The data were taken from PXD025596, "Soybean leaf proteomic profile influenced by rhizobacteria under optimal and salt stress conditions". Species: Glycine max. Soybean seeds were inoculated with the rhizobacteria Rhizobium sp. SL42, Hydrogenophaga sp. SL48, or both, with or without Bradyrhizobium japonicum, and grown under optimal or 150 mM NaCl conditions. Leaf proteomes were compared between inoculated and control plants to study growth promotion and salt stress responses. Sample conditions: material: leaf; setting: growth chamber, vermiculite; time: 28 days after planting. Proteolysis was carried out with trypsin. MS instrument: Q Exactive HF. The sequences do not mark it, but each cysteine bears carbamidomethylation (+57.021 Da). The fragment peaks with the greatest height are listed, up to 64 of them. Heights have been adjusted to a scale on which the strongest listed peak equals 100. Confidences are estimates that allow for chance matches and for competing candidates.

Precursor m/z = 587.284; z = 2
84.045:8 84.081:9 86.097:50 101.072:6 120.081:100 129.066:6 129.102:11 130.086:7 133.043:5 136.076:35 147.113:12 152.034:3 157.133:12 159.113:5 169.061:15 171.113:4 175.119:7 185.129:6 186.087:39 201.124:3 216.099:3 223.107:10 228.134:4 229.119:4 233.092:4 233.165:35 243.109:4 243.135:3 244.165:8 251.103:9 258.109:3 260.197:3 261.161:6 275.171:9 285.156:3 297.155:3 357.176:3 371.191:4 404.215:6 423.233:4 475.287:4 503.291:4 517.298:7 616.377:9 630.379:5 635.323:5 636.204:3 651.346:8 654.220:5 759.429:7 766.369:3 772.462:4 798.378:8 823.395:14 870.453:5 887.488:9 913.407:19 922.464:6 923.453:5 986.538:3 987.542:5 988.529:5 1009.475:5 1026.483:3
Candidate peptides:
  FLDYCNTLK, 99%
Modifications: only the fixed ones
Elemental formula: C53H80N12O16S
Intensity explained: 53%
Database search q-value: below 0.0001
Labelled peaks: 120.081 = F immonium, 86.097 = L/I immonium, 233.165 = a2, 136.076 = Y immonium, 913.407 = y7, 147.113 = y1, 129.102 = y1-H2O, 84.081 = K-NH3 immonium, 798.378 = y6, 130.086 = y1-NH3, 261.161 = b2, 635.323 = y5, 133.043 = C(cam) immonium, 1009.475 = y8-NH3, 229.119 = internal LD, 475.287 = y4, 216.099 = internal NT, 201.124 = internal LD-CO, 1026.483 = y8, 260.197 = y2
Another precursor seems to contribute: GQVQEILEGAK (2+, m/z 586.32): 186.087 = b2, 275.171 = y3, 285.156 = b3, 404.215 = y4, 517.298 = y5, 630.379 = y6, 759.429 = y7, 887.488 = y8